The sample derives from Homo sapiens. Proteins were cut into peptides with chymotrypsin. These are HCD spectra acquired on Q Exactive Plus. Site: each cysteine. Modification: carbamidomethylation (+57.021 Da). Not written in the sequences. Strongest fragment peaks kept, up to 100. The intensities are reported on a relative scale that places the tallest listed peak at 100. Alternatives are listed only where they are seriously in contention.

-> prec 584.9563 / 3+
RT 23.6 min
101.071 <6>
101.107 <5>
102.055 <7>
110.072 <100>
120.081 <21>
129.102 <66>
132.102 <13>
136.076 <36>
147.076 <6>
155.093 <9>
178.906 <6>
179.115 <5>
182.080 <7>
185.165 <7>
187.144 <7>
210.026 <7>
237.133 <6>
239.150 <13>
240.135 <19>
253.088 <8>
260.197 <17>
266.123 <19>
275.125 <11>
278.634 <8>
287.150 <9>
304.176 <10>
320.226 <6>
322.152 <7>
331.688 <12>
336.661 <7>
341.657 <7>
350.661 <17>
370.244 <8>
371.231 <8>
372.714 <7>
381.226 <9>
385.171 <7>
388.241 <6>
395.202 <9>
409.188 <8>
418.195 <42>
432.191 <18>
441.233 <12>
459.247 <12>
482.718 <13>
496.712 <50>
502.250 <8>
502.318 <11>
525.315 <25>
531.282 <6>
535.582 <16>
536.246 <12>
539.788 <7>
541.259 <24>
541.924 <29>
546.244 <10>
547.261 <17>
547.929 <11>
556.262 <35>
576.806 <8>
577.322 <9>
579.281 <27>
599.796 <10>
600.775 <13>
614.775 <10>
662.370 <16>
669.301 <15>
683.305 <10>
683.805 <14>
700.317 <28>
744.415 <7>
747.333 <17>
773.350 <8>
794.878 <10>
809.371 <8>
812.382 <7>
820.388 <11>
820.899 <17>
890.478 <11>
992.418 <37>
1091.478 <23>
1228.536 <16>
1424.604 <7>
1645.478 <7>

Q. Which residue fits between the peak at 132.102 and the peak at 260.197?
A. The gap comes to 128.095. The residue that fits is lysine (K), residue mass 128.095.

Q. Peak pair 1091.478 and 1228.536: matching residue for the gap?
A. Here the gap is 137.058, a match for histidine (H) with its residue mass of 137.059.

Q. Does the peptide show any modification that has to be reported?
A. Negative.

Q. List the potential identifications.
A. FRHDSGYEVHHQKL (confidence 99%)

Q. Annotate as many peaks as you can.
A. 132.102 y1, 260.197 y2, 525.315 y4, 662.370 y5, 331.688 y5²⁺, 381.226 y6²⁺, 890.478 y7, 304.176 b2, 441.233 b3, 556.262 b4, 278.634 b4²⁺, 322.152 b5²⁺, 700.317 b6, 350.661 b6²⁺, 432.191 b7²⁺, 992.418 b8, 496.712 b8²⁺, 1091.478 b9, 546.244 b9²⁺, 1228.536 b10, 614.775 b10²⁺, 683.305 b11²⁺, 747.333 b12²⁺, 370.244 y3-H2O, 371.231 y3-NH3, 744.415 y6-NH3, 372.714 y6-NH3²⁺, 794.878 y13-NH3²⁺, 287.150 b2-NH3, 341.657 b6-H2O²⁺, 579.281 p-NH3³⁺, 237.133 int(VH), 266.123 int(HQ), 275.125 int(HH), 502.250 int(VHHQ), 101.071 immonium Q, 101.107 immonium K, 102.055 immonium E, 110.072 immonium H, 120.081 immonium F, 136.076 immonium Y, 683.805 b11²⁺ isotope

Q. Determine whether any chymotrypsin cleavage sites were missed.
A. Cleavage did not occur after F1 and Y7; the total is 2.

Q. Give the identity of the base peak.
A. You are looking at immonium H at m/z 110.072, which corresponds to the immonium ion of histidine.